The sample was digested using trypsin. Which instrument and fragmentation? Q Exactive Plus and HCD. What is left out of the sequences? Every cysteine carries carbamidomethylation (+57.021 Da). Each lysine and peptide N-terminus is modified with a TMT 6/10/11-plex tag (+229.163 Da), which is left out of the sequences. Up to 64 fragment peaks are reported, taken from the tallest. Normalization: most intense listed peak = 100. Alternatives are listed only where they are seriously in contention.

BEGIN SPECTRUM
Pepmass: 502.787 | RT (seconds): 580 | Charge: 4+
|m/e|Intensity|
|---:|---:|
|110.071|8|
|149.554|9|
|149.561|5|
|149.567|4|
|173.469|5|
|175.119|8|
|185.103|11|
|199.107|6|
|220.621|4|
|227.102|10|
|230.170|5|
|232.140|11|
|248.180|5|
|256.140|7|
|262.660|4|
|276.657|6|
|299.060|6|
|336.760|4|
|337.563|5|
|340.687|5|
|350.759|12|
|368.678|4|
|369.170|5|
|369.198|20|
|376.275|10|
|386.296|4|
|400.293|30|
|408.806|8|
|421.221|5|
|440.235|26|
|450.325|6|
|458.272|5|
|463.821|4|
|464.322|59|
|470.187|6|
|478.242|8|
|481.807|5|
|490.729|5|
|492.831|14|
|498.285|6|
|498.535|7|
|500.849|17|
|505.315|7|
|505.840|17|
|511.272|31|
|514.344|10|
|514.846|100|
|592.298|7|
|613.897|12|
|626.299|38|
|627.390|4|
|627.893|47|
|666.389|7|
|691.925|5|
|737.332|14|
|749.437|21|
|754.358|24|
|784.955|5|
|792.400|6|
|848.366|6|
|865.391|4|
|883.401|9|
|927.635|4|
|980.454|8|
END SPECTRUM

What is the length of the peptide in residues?
14 residues long.

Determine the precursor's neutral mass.
By the relation M = (m/z − 1.00728) × 4, M is 2007.119 Da.

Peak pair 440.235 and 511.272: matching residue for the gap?
The gap equals 71.037 and corresponds to alanine (A), which has a residue mass of 71.037.

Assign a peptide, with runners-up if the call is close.
KIVQTPEQDAAHGR (prob. 0.99)

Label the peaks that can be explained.
y1	175.119
y2	232.140
y3	369.198
y3(2+)	185.103
y4	440.235
y4(2+)	220.621
y5	511.272
y5(2+)	256.140
y6	626.299
y7	754.358
y8	883.401
y9	980.454
y9(2+)	490.729
b2(2+)	350.759
b3(2+)	400.293
b4	927.635
b4(2+)	464.322
b5(2+)	514.846
b7(2+)	627.893
b8(2+)	691.925
b9(2+)	749.437
b10(2+)	784.955
y7-17	737.332
y7-18(2+)	368.678
y7-17(2+)	369.170
y8-18	865.391
b5-18(2+)	505.840
prec-18(4+)	498.285
prec-17(4+)	498.535
internal-TP	199.107
internal-PE	227.102
internal-PEQD	470.187
immonium H	110.071
intact tag	230.170

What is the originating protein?
Large ribosomal subunit protein uL29m (CTHT_0029680, G0S8F3, Chaetomium thermophilum), residues 122 to 135.

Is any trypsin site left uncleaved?
Count: 1. Location: after K1.